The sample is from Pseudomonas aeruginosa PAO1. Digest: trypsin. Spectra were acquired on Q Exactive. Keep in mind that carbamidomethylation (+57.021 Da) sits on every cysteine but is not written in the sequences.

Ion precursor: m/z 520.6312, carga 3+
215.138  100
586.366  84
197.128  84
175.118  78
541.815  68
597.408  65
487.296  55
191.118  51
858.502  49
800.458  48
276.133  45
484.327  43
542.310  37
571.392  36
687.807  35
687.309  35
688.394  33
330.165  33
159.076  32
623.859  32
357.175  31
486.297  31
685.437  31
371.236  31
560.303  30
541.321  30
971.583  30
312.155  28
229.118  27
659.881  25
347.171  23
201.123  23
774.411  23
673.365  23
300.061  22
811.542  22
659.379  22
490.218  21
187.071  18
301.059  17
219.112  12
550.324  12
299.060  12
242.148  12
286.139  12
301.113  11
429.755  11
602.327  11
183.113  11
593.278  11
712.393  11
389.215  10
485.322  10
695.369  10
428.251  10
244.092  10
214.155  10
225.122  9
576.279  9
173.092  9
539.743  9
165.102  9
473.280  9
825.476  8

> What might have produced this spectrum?
ELAFQLGLKGDQIK
Assignment confidence: confident

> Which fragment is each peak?
215.138 → a2
225.122 → b2-H2O
301.113 → int GDQ
347.171 → int AFQ
357.175 → int DQI
389.215 → int FQL
429.755 → y8^2
486.297 → y9^2
541.321 → y10-H2O^2
541.815 → y10-NH3^2
550.324 → y10^2
560.303 → y5
623.859 → y11^2
659.379 → y12^2
659.881 → y12^2 13C
688.394 → y6
858.502 → y8
971.583 → y9

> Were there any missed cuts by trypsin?
1, after K9.

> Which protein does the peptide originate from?
Succinate--CoA ligase [ADP-forming] subunit beta (sucC, P53593), residues 162 to 175.

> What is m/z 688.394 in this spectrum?
m/z 688.394 corresponds to y6, i.e. the last 6 residues (KGDQIK), charge 1+.